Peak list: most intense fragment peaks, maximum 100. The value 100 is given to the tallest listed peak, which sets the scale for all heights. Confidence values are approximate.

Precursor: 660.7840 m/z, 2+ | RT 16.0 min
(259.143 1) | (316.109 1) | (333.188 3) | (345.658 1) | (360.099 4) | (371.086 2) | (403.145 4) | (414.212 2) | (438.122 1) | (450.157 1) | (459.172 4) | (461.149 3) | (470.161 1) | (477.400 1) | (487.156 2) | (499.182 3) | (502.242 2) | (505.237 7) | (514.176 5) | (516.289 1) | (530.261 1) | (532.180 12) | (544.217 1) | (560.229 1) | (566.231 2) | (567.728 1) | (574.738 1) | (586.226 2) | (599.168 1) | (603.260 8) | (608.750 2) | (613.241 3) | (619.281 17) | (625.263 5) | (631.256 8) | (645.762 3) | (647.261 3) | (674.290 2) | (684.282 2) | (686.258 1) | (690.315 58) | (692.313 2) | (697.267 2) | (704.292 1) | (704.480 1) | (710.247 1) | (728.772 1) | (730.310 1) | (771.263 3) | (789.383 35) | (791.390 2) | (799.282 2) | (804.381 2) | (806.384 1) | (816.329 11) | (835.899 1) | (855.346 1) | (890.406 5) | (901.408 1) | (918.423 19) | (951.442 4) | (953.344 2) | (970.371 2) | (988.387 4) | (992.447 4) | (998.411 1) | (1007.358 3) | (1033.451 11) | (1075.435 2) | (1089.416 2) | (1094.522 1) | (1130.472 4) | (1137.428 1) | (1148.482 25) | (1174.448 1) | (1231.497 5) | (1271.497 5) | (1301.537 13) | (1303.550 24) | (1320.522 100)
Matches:
* ATDDEVANGDWK | 99%
Chemical formula: C55H81N15O23
Intensity explained: 54%
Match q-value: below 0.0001
Taxon: Periconia digitata
Observed mass: 1319.553 Da
Peaks accounted for: 333.188 = y2, 345.658 = y6^2, 360.099 = internal-DDE, 403.145 = b4, 459.172 = internal-DDEV, 461.149 = internal-TDDE, 505.237 = y4, 514.176 = b5-H2O, 532.180 = b5, 566.231 = y10-NH3^2, 574.738 = y10^2, 603.260 = a6, 613.241 = b6-H2O, 619.281 = y5, 625.263 = y11^2, 631.256 = b6, 684.282 = b7-H2O, 690.315 = y6, 789.383 = y7, 816.329 = b8, 855.346 = b9-H2O, 901.408 = y8-NH3, 918.423 = y8, 970.371 = b10-H2O, 988.387 = b10, 1033.451 = y9, 1130.472 = y10-H2O, 1148.482 = y10, 1174.448 = b11, 1231.497 = y11-H2O

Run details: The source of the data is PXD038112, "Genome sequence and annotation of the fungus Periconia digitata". Species: Periconia digitata. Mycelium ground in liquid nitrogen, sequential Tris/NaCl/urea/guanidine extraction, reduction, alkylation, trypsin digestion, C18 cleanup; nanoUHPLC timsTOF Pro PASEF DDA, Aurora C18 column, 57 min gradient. Recorded for this sample: strain: Y3 (CNCM I-4278); material: mycelium. Peptides were produced with trypsin as the protease. Tandem mass spectra were obtained on timsTOF Pro.